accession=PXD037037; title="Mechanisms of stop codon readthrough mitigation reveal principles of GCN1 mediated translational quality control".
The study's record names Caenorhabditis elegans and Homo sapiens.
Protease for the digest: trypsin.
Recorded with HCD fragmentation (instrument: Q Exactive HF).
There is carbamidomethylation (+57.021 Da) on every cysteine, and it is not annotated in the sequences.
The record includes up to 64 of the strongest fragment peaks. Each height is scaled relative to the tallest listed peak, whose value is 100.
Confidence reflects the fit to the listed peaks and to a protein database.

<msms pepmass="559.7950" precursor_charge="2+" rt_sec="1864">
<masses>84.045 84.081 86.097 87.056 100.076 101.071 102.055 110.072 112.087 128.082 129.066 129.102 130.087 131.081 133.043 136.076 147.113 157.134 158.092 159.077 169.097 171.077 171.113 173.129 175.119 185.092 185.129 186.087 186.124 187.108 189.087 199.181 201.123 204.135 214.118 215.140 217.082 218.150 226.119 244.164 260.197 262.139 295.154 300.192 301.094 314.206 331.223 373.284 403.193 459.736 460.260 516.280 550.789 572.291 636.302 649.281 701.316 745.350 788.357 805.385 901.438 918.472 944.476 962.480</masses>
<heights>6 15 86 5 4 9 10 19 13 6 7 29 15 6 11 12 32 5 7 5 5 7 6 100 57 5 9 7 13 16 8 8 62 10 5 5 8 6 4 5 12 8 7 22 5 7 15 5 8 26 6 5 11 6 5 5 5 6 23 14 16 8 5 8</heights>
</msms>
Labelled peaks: y1 +R 175.119, y2 +R 331.223, y3 +E 460.260, y4²⁺ +E 295.154, y6 +SE 805.385, y6²⁺ 403.193, y7 +I 918.472, y7²⁺ 459.736, y8²⁺ +I 516.280, b2 +SI 201.123, b3 +I 314.206, b7 788.357, b8 +R 944.476, y1-NH3 158.092, y5-NH3 701.316, y7-NH3 901.438, a2 173.129, parent-H2O²⁺ 550.789, int(SE-CO) 189.087, int(SE) 217.082, imm. E-H2O 84.045, imm. L/I 86.097, imm. E 102.055, imm. R-NH3 112.087
Candidate sequences: {"SIISEEERR": "99%"}
Modified residues: none
Formula: C45H79N15O18
Calculated mass: 1117.5728 Da
Mass error: +2.4 ppm
Bond coverage: 7 of 8
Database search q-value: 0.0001
From protein: Nucleolin homolog 1 (nucl-1, O45181)
Protein positions: 538-546
Taxon: Caenorhabditis elegans